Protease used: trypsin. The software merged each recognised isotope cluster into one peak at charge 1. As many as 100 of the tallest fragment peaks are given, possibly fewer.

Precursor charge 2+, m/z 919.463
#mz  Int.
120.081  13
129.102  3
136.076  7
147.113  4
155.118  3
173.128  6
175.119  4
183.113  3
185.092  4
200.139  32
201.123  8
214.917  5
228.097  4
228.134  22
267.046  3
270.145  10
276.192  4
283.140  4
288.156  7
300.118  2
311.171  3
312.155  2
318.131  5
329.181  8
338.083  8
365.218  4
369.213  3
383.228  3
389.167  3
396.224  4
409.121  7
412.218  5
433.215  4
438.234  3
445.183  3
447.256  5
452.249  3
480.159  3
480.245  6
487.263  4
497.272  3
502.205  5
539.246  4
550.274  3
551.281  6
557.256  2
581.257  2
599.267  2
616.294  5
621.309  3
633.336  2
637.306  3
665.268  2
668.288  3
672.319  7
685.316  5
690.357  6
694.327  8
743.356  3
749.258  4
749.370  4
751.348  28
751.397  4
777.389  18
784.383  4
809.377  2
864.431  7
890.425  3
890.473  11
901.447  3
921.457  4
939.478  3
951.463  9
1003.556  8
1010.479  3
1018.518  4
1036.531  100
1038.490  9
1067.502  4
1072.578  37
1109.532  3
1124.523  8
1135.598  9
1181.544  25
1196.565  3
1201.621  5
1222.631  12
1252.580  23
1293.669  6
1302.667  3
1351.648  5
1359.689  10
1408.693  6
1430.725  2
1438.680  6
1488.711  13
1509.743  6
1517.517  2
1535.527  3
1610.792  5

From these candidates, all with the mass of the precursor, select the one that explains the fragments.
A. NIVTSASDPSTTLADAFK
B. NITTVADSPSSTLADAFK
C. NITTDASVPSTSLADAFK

(C)
Matched b and y ions stand at 6 for A, 11 for B and 16 for C.

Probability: 99%
Annotation: y1 = 147.113, y3 = 365.218, y4 = 480.245, y5 = 551.281, y7 = 751.397, y9 = 939.478, y10 = 1036.531, y11 = 1135.598, y12 = 1222.631, y13 = 1293.669, y14 = 1408.693, y15 = 1509.743, y16 = 1610.792, b2 = 228.134, b3 = 329.181, b6 = 616.294, y1-H2O = 129.102, y10-H2O = 1018.518, b3-H2O = 311.171, b3-NH3 = 312.155, b4-H2O = 412.218, b6-NH3 = 599.267, b7-H2O = 685.316, b8-H2O = 784.383, a2 = 200.139, internal TTD-H2O = 300.118, internal TTD = 318.131, internal TTDA = 389.167, immonium F = 120.081